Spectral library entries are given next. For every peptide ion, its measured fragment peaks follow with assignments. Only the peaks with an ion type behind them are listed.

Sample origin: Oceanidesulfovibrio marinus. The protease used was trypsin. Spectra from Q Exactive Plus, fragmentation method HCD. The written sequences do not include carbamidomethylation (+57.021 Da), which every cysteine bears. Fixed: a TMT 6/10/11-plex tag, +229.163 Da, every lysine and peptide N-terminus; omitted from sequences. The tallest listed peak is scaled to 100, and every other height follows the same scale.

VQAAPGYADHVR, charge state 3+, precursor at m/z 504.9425
110.071,5 imm. H
136.076,35 imm. Y
155.081,19 internal PG
158.092,5 y1-NH3
175.119,33 y1
230.170,14 whole tag
274.187,4 y2
299.158,4 y5 2+
301.243,4 a1
318.144,6 internal PGY
329.238,10 b1
380.690,5 y6 2+
409.201,5 y7 2+
411.246,38 y3
457.296,47 b2
457.727,36 y8 2+
500.339,15 a3
526.273,13 y4
528.334,100 b3
571.376,11 a4
597.310,23 y5
599.371,56 b4
753.445,10 b6
760.373,11 y6
817.394,32 y7
914.447,42 y8
Estimated confidence: 99%